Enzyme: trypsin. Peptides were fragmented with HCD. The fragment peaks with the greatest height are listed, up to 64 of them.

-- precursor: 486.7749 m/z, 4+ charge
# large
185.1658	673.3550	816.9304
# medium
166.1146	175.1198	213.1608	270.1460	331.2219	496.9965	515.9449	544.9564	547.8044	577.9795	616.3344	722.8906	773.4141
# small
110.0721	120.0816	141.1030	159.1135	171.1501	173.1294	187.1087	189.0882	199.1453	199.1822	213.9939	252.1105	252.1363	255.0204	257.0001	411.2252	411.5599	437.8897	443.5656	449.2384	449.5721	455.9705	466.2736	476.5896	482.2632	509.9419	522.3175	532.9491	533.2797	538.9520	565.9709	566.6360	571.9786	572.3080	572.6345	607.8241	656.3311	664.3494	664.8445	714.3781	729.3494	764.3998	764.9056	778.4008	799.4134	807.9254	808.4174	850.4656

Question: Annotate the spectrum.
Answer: 175.1198 is y1 +R, 331.2219 is y2 +R, 166.1146 is y2++, 466.2736 is y8++, 547.8044 is y9++ +Y, 616.3344 is y10++ +H, 411.2252 is y10+++, 673.3550 is y11++ +N, 449.2384 is y11+++, 722.8906 is y12++ +V, 482.2632 is y12+++, 773.4141 is y13++ +T, 515.9449 is y13+++, 816.9304 is y14++ +S, 544.9564 is y14+++, 577.9795 is y15+++ +V, 213.1608 is b2 +LV, 607.8241 is y10-NH3++, 664.3494 is y11-H2O++, 664.8445 is y11-NH3++, 714.3781 is y12-NH3++, 764.9056 is y13-NH3++, 807.9254 is y14-H2O++, 808.4174 is y14-NH3++, 185.1658 is a2, 159.1135 is int(VS-CO), 171.1501 is int(VV-CO), 187.1087 is int(VS), 189.0882 is int(ST), 199.1453 is int(VV), 252.1105 is int(NH), 110.0721 is immonium H, 449.5721 is y11+++ iso1

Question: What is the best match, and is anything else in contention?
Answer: LVVSTVNHYSSVVIDRR, 99%